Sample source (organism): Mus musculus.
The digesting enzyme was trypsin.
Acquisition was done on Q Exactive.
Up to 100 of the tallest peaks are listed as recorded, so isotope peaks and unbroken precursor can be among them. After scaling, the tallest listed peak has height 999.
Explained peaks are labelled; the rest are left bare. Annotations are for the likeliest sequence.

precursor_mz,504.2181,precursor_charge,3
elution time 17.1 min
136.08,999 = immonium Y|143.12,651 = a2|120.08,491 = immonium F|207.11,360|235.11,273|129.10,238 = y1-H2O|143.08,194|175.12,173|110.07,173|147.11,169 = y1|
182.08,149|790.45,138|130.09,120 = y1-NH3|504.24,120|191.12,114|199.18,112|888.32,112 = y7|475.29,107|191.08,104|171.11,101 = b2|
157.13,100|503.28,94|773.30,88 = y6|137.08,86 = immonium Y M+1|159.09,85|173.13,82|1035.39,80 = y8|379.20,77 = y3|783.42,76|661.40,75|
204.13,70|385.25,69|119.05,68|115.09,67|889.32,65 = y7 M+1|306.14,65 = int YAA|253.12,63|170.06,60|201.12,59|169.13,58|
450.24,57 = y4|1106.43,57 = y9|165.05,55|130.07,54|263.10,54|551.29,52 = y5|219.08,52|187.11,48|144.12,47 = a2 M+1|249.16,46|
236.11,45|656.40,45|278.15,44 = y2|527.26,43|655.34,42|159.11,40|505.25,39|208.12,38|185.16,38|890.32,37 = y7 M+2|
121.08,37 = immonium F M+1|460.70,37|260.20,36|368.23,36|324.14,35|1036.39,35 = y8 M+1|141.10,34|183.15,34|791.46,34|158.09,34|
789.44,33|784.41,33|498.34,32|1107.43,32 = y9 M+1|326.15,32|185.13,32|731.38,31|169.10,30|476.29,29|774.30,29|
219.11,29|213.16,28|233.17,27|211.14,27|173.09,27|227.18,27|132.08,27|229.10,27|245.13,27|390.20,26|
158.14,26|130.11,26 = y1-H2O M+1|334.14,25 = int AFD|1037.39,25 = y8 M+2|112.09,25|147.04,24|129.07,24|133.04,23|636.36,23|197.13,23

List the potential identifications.
GLYAAFDC[Cysteinyl]TATMK
Confidence in the match: strong

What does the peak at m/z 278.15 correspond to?
That's y2 at m/z 278.15, in other words the last 2 residues (MK), charge 1+.

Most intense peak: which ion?
The ion immonium Y gives the peak at m/z 136.08; it corresponds to the immonium ion of tyrosine.

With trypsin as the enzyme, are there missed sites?
No missed cleavages.